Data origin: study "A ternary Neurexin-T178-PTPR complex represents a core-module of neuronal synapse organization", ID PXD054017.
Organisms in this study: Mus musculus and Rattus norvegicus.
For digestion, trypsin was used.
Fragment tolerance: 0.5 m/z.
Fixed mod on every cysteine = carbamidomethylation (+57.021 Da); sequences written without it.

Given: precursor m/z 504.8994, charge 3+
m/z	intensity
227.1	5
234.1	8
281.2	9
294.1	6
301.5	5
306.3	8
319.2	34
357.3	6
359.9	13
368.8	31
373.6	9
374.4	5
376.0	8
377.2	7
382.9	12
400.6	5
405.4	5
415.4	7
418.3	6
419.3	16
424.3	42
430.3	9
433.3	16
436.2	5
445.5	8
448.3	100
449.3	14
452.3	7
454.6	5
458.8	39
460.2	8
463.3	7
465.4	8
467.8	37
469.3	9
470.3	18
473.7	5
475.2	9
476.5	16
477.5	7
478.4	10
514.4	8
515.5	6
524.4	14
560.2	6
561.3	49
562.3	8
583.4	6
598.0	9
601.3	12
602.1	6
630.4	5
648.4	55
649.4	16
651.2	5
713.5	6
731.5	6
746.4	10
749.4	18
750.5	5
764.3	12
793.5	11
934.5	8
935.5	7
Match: (-17.03)-QQHHSYTSLESRG
Conf.: very high, 99%
Also possible: none in contention
Modifications: cyclisation to pyroglutamate on the N-terminus | Molecular formula: C63H93N21O23 | Calculated monoisotopic mass: 1511.6753 Da | Error: +0.7 ppm | Share of listed intensity explained: 57% | Protein match: Protein lin-7 homolog B (Lin7b, O88951) | Precursor neutral mass: 1511.676 Da | Order taken from the database: Q1-H4, S11-G13
Peaks accounted for:
y3: 319.2
y4: 448.3
y5: 561.3
y5^2+: 281.2
y6: 648.4
y7: 749.4
b4: 514.4
b5: 601.3
b6: 764.3
b6^2+: 382.9
b7^2+: 433.3
b10^2+: 598.0
y4-18: 430.3
y6-18: 630.4
b6-18: 746.4
b7-18^2+: 424.3
b8-18: 934.5
b9-18^2+: 524.4
b8-18^2+ or y12^3+: 467.8
y4 iso1: 449.3
y5 iso1: 562.3
y6 iso1: 649.4
y7 iso1: 750.5